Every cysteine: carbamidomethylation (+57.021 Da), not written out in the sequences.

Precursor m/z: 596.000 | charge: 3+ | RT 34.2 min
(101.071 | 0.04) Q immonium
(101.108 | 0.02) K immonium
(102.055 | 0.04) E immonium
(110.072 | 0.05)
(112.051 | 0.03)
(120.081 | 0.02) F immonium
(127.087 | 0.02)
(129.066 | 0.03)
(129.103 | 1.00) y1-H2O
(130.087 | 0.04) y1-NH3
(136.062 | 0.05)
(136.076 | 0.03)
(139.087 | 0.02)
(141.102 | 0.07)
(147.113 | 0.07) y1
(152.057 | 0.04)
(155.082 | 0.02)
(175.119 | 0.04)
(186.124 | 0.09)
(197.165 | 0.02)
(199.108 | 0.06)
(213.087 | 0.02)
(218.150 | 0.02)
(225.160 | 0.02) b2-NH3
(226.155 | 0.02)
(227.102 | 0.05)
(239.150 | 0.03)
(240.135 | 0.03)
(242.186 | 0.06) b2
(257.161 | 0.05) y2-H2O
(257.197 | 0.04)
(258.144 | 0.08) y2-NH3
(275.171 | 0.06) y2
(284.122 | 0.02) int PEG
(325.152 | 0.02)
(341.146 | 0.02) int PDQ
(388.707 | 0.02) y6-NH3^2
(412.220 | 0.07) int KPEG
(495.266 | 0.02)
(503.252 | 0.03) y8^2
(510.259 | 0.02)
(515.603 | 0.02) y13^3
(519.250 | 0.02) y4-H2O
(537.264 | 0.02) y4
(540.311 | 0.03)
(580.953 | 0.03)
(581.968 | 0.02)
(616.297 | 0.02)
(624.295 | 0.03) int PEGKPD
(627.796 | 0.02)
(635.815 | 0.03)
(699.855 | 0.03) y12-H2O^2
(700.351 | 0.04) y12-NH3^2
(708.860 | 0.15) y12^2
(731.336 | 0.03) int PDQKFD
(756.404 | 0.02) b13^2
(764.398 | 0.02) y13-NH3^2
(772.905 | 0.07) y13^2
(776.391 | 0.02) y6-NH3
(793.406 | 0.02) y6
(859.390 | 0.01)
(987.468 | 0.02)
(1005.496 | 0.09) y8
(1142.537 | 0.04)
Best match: IKKPEGKPDQKFDQK
ID confidence: 99%
Elemental formula: C80H132N22O24
Explained intensity: 68%
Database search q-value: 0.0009
Protein match: Matrin-3 (MATR3, P43243)
Position in protein: 477-491
Protein's organism: Homo sapiens
Order taken from the database: I1-K2, P4-K7, P8-D9, Q10-K11, F12-D13

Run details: The study covers Escherichia coli and Homo sapiens. Experimental condition: strain: HEK-293; material: cells; method: Q Exactive, data-dependent HCD, unlabeled. Protease for the digest: trypsin. Ion dissociation was performed by HCD.